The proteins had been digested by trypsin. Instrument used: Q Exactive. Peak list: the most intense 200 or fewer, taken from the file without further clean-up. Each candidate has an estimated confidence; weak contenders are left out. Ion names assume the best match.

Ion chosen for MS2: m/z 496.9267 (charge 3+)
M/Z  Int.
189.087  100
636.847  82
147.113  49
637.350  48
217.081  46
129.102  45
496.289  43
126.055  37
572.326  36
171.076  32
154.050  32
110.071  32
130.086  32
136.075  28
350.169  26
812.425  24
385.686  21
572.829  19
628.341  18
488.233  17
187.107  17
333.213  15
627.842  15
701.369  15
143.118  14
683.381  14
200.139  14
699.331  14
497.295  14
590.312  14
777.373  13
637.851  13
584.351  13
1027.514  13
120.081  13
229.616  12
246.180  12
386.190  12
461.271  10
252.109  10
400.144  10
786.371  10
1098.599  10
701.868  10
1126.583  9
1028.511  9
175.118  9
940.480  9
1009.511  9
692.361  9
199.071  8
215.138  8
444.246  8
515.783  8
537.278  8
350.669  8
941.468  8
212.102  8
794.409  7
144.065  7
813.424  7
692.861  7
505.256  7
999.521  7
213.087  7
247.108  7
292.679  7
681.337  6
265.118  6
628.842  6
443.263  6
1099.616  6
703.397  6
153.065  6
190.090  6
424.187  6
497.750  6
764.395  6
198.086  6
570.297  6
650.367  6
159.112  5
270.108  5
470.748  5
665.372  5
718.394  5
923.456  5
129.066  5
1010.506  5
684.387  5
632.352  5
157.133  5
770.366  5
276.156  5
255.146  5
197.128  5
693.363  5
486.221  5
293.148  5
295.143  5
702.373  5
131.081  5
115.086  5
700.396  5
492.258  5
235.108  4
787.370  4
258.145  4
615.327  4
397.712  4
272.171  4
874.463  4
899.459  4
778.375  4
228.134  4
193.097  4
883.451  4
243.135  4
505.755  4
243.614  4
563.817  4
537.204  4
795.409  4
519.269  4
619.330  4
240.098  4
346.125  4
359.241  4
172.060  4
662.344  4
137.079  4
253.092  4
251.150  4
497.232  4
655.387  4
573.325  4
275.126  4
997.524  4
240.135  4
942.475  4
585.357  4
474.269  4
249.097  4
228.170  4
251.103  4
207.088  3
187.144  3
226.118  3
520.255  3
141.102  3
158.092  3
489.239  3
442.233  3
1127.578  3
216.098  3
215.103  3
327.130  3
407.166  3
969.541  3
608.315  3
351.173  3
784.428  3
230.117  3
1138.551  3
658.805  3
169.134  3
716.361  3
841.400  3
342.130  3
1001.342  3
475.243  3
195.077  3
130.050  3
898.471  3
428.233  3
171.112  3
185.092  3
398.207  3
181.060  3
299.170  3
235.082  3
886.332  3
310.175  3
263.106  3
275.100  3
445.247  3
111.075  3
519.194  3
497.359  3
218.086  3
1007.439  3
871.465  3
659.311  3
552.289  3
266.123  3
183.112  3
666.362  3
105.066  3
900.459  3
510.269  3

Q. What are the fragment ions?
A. 147.113 (y1) | 246.180 (y2) | 333.213 (y3) | 461.271 (y4) | 590.312 (y5) | 703.397 (y6) | 874.463 (y8) | 515.783 (y9^2) | 572.326 (y10^2) | 636.847 (y11^2) | 701.369 (y12^2) | 217.081 (b2) | 346.125 (b3) | 786.371 (b7) | 899.459 (b8) | 129.102 (y1-H2O) | 130.086 (y1-NH3) | 228.170 (y2-H2O) | 443.263 (y4-H2O) | 444.246 (y4-NH3) | 563.817 (y10-NH3^2) | 627.842 (y11-H2O^2) | 628.341 (y11-NH3^2) | 692.361 (y12-H2O^2) | 199.071 (b2-H2O) | 1138.551 (b10-H2O) | 189.087 (a2) | 871.465 (a8) | 190.090 (a2 isotope) | 218.086 (b2 isotope) | 445.247 (y4-NH3 isotope) | 572.829 (y10^2 isotope) | 573.325 (y10^2 2nd isotope) | 628.842 (y11-NH3^2 isotope) | 637.350 (y11^2 isotope) | 637.851 (y11^2 2nd isotope) | 692.861 (y12-H2O^2 isotope) | 693.363 (y12-H2O^2 2nd isotope) | 701.868 (y12^2 isotope) | 702.373 (y12^2 2nd isotope) | 787.370 (b7 isotope) | 900.459 (b8 isotope)

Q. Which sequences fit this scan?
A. SEELRGNLEQSVK
Assignment confidence: 0.99
Alternatives: -

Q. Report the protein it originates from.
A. Apolipoprotein A-IV b, tandem duplicate 2 isoform X1 (apoa4b.2, A0AC58HH79), residues 219 to 231; it is shared, with other genes numbering 2.

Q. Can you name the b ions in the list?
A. b2, b3, b7 and b8.